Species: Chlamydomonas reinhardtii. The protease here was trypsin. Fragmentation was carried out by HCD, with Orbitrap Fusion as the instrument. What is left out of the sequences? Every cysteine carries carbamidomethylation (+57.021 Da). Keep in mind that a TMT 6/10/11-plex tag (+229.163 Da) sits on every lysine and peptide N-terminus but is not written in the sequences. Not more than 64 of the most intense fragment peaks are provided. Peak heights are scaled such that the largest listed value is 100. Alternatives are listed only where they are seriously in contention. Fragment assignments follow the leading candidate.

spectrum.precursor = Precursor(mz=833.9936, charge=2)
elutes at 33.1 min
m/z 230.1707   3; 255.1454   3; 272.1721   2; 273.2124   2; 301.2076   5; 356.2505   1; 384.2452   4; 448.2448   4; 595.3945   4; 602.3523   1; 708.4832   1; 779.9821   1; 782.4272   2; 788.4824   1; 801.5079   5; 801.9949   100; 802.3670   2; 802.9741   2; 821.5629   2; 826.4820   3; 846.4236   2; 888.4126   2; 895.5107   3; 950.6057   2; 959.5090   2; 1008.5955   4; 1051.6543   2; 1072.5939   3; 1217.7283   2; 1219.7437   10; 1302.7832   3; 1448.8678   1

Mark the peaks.
mz,ion
272.1721,y2
595.3945,y5
708.4832,y6
821.5629,y7
950.6057,y8
1051.6543,y9
1219.7437,y11
301.2076,b1
448.2448,b2
846.4236,b6
959.5090,b7
1072.5939,b8
255.1454,y2-NH3
1302.7832,y12-CH4SO
384.2452,b2-CH4SO
782.4272,b6-CH4SO
895.5107,b7-CH4SO
1008.5955,b8-CH4SO
273.2124,a1
801.9949,p-CH4SO²⁺
230.1707,whole tag

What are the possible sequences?
AM[Oxidation]PATELIPLLPR
Probability: 0.99

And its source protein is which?
Calcium-transporting ATPase (CHLRE_16g681750v5, A0A2K3CV07), residues 673 to 685; number of other genes with the same peptide: 1.